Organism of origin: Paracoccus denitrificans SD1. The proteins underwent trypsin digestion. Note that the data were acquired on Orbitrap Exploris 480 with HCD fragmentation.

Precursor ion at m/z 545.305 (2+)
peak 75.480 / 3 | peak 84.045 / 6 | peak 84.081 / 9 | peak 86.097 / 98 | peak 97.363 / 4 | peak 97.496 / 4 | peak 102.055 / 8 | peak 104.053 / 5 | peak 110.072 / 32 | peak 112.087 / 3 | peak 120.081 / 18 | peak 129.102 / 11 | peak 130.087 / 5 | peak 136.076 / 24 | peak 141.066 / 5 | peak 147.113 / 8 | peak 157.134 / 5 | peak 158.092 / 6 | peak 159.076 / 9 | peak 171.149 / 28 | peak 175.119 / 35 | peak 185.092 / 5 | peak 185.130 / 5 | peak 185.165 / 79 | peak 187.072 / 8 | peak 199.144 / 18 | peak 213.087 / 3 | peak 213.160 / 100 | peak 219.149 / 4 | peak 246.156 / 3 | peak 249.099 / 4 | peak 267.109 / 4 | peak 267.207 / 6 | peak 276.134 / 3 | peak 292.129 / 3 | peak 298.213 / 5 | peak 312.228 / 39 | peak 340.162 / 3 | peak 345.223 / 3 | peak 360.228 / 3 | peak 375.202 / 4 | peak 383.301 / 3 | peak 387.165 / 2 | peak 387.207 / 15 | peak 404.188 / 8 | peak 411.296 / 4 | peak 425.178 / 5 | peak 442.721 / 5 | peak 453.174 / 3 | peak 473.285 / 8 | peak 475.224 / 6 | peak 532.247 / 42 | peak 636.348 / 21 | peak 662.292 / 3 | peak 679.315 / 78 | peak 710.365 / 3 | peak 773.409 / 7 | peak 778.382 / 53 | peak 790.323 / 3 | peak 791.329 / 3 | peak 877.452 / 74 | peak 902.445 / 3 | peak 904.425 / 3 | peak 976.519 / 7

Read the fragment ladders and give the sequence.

Precursor m/z 545.305 at 2+ works out to 1088.595 Da neutral mass.

y fragments, read from the C-terminus, starting with one water and one proton (19.018):
y1 175.119: +156.101 = R
y(n) 404.188: +229.069 = perhaps D + N (order unknown)
y(n) 475.224: +71.036 = A
y(n) 532.247: +57.023 = G
y(n) 679.315: +147.068 = F
y(n) 778.382: +99.067 = V
y(n) 877.452: +99.070 = V
y(n) 976.519: +99.067 = V
How far from the last y ion to MH+? 113.08 = L/I

We read the b series from the N-terminus, starting from a proton (1.007):
b2 213.160: +212.153 = perhaps L/I + V (order unknown)
b3 312.228: +99.068 = V
b4 411.296: +99.068 = V

These steps get as far as LVVVFGA(229.069 Da)R, leaving the gaps open. Each L may be isoleucine.

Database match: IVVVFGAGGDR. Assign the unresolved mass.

The gap of 229.069 is GGD, calculated 229.070.
Peptide mass: 1088.598 Da (calculated).

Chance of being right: 99%
Fragment matches: 213.160 = b_2, 86.097 = imm. L/I, 185.165 = a_2, 679.315 = y_7, 877.452 = y_9, 778.382 = y_8, 532.247 = y_6, 312.228 = b_3, 175.119 = y_1, 171.149 = int. VV-CO, 120.081 = imm. F, 199.144 = int. VV, 404.188 = y_4, 976.519 = y_10, 475.224 = y_5, 158.092 = y_1-NH3, 298.213 = int. VVV, 411.296 = b_4, 375.202 = int. VFGA, 383.301 = a_4, 662.292 = y_7-NH3, 112.087 = imm. R-NH3, 340.162 = y_7 2+, 276.134 = int. FGA, 387.165 = y_4-NH3